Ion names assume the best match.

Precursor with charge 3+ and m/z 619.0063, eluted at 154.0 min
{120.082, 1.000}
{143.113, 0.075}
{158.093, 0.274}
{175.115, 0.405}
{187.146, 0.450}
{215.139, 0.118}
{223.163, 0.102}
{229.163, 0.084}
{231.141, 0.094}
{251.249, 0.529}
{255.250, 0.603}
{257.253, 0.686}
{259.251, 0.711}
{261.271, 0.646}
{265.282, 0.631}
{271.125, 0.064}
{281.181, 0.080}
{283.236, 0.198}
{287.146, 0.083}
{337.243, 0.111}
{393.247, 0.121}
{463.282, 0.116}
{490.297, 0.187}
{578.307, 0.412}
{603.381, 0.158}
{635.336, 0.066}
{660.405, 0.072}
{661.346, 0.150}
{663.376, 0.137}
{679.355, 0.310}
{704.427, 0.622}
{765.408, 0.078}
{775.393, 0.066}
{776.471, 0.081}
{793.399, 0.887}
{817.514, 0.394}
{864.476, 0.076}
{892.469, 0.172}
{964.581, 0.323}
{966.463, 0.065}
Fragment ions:
966.463: y(9)+
663.376: b(3)+
776.471: b(4)+
158.093: y(1)-NH3+
120.082: immonium F
Best match: (tmtpro)-MVQLLAFNLSSGDR, probability 60%
Probably co-isolated: (tmtpro)-GTDTNVFITILTTR [z=3] - b(2)+ 463.282, y(4)+ 490.297, b(3)+ 578.307, y(5)+ 603.381, b(4)+ 679.355, y(6)+ 704.427, b(5)+ 793.399, y(7)+ 817.514, b(6)+ 892.469, y(8)+ 964.581

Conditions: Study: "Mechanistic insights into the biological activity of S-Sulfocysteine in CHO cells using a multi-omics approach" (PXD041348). Organism of origin: Cricetulus griseus. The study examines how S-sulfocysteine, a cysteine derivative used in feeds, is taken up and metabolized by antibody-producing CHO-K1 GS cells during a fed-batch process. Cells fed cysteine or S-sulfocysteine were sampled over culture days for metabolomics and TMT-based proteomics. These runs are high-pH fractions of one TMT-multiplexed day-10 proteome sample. Conditions of this sample: run type: fraction series; strain: CHO-K1 GS; material: cells; extract: tryptic peptides, high pH reversed-phase fraction; fraction: fraction 4. Proteins were digested with trypsin. The experiment used timsTOF Pro as its mass spectrometer.